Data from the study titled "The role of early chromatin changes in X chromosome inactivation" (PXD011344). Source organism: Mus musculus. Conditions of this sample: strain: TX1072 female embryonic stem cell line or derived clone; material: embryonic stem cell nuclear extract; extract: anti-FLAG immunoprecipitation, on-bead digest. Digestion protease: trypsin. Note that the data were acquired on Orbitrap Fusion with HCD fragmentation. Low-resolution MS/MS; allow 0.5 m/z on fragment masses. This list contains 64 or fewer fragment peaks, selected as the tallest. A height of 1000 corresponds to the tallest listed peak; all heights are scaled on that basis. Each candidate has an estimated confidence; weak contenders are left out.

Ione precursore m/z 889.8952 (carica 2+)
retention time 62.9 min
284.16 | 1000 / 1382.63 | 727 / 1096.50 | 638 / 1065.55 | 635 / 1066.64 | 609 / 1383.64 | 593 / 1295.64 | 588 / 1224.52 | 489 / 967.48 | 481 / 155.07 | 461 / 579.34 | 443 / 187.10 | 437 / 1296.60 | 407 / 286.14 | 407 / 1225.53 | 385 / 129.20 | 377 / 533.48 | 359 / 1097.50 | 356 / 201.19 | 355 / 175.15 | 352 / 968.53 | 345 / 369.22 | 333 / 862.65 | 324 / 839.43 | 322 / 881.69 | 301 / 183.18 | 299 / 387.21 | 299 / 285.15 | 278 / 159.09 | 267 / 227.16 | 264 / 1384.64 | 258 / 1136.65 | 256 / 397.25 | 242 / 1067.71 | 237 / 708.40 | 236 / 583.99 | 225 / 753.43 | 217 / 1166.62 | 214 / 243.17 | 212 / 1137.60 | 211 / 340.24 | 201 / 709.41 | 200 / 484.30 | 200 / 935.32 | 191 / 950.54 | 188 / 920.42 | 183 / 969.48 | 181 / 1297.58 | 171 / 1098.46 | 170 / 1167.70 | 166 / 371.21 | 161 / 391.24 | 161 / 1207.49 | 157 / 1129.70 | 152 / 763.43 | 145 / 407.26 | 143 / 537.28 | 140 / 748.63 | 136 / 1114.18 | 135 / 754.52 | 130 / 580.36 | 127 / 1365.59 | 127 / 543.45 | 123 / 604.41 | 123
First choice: GPELSAQEQMEGMLCR
Confidence: very strong
Calculated mass: 1777.7797 Da; Share of listed intensity explained: 49%; Cleavages seen: 12 of 15; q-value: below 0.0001; Order taken from the database: G1-P2, G12-M13, L14-C15
Ion assignments: b3+ 284.16, y12+ 1382.63, y9+ 1096.50, y12+ isotope 1383.64, y11+ 1295.64, y10+ 1224.52, y8+ 967.48, b2+ 155.07, y5+ 579.34, y11+ isotope 1296.60, y10+ isotope 1225.53, y9+ isotope 1097.50, y1+ 175.15, y8+ isotope 968.53, a4+ 369.22, y7+ 839.43, b4+ 397.25, y6+ 708.40, b5+ 484.30, y3+ 391.24, y10-NH3+ 1207.49, b6-H2O+ 537.28, y13++ 748.63, y5+ isotope 580.36, y12-NH3+ 1365.59